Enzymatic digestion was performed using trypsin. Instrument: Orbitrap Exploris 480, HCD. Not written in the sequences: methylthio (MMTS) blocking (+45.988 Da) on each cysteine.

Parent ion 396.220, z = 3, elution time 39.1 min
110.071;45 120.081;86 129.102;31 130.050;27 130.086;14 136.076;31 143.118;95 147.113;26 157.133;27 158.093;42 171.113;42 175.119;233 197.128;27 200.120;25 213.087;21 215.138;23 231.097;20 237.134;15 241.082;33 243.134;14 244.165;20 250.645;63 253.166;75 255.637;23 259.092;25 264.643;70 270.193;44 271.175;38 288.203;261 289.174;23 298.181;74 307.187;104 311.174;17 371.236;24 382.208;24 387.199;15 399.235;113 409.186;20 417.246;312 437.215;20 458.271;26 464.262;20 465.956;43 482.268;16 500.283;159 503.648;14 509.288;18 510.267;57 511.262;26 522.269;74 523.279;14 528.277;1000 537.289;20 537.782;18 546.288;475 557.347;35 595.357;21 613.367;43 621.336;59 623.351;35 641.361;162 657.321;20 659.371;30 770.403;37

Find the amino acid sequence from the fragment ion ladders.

Neutral precursor mass: 1185.638 Da, from m/z 396.220 at charge 3+.

y series, read from the C-terminus, beginning at water plus a proton (19.018):
y1 175.119: +156.101 = R
y2 288.203: +113.084 = L/I
y3 417.246: +129.043 = E
y4 546.288: +129.042 = E
y5 659.371: +113.083 = L/I
The last y ion falls 527.27 short of MH+, which corresponds to an unread stretch

b ladder, read from the N-terminal end, beginning with a proton (1.007):
b2 270.193: +269.186 = a gap that could be L/I + R
b3 399.235: +129.042 = E
b4 528.277: +129.042 = E
b5 641.361: +113.084 = L/I
b6 770.403: +129.042 = E
Last b -> MH+ - H2O (whole peptide): 398.23 = an unread stretch

The steps fix [269.186]EELEELR, where a mass stands for residues that they leave open. Each L may be isoleucine.

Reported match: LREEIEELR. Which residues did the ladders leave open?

269.186: LR, 269.185 by calculation
Total: 1185.635 Da calculated, 1185.638 Da from the precursor.

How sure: almost certain, 99%
Peak labels:
175.12  y1
288.20  y2
417.25  y3
546.29  y4
659.37  y5
270.19  b2
399.24  b3
200.12  b3(2+)
528.28  b4
264.64  b4(2+)
641.36  b5
770.40  b6
158.09  y1-NH3
271.18  y2-NH3
253.17  b2-NH3
382.21  b3-NH3
510.27  b4-H2O
255.64  b4-H2O(2+)
623.35  b5-H2O
371.24  a3
500.28  a4
613.37  a5
215.14  internal EI-CO
231.10  internal EE-CO
241.08  internal EE-H2O
243.13  internal EI
259.09  internal EE